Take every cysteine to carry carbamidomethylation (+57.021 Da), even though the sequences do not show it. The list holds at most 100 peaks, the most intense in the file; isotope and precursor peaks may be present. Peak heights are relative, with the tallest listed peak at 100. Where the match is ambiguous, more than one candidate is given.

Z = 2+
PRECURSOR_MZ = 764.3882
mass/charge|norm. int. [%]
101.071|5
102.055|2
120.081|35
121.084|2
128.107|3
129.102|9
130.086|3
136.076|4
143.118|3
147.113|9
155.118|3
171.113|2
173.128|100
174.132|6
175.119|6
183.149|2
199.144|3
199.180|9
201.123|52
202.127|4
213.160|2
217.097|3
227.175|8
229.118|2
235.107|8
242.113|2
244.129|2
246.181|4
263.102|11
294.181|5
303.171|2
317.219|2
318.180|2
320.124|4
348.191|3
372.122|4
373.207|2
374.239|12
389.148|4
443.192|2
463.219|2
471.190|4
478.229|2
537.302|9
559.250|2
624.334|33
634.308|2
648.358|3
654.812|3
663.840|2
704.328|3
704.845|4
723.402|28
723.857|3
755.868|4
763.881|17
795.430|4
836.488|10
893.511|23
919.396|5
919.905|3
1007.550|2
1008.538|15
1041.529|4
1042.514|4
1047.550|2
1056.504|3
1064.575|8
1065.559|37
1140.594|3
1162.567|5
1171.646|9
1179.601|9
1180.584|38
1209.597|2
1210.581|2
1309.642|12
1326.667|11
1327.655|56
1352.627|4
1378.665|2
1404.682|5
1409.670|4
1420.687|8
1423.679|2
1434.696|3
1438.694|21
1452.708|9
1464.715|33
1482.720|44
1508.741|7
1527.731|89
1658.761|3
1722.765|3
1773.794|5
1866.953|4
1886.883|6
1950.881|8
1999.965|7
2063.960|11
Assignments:
- 120.081: imm. F
- 121.084: imm. F iso1
- 129.102: y1-H2O
- 130.086: y1-NH3
- 136.076: imm. Y
- 143.118: internal GL-CO
- 147.113: y1
- 171.113: internal GL
- 173.128: a2
- 174.132: a2 iso1
- 201.123: b2
- 202.127: b2 iso1
- 213.160: internal LV
- 235.107: internal FD-CO
- 246.181: y2
- 263.102: internal FD
- 317.219: y3
- 320.124: internal FDG
- 348.191: b3
- 374.239: y4
- 463.219: b4
- 537.302: y5
- 624.334: y6
- 723.402: y7
- 755.868: prec-NH3++
- 836.488: y8
- 893.511: y9
- 1008.538: y10
- 1047.550: y11-H2O
- 1065.559: y11
- 1162.567: y12-H2O
- 1180.584: y12
- 1309.642: y13-H2O
- 1327.655: y13
Shortlist:
- TVFDGN[Deamidated]GLVSYGAVK	99%
Molecular formula: C69H106N16O23 | Monoisotopic mass: 1526.7617 Da | Matched intensity: 54% | Cleavages seen: 13 of 14 | Protein: Nuclear pore complex protein Nup43a (NbNup43a, W6JJA8) | Position in protein: 169-183 | Observed mass: 1526.762 Da | Stretches of unproven order: T1-V2

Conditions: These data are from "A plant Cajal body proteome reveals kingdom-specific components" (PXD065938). Sample from Nicotiana benthamiana. Digest: trypsin. The peak lists were processed by MaxQuant, which moves fragments of known charge to their 1+ m/z.